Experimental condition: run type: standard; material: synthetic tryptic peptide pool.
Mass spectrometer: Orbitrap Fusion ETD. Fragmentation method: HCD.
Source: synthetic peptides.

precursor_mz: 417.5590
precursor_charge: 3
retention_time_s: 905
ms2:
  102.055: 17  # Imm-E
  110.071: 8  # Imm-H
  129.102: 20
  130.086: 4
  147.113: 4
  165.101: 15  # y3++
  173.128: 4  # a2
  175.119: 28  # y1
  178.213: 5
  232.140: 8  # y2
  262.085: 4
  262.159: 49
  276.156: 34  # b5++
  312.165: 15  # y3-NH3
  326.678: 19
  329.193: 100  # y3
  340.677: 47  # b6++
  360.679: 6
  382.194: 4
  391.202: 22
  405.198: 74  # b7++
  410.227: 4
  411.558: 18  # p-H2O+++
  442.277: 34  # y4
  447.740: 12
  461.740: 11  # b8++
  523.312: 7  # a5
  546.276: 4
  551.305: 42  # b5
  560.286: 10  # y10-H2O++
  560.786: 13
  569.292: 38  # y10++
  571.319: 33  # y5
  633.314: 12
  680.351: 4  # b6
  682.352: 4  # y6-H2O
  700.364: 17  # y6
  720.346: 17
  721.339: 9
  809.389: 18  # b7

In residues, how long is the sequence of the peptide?
Length: 11 residues.

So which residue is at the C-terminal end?
Arginine, written R.

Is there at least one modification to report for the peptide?
No modifications to list.

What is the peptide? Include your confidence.
LSRGHEELPGR
Confidence: very strong, 99%

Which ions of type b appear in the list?
b5, b6, b7 and b8.

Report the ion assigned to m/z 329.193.
m/z 329.193: y3, the last 3 residues (PGR), charge 1+.

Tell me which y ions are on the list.
y1, y2, y3, y4, y5, y6 and y10.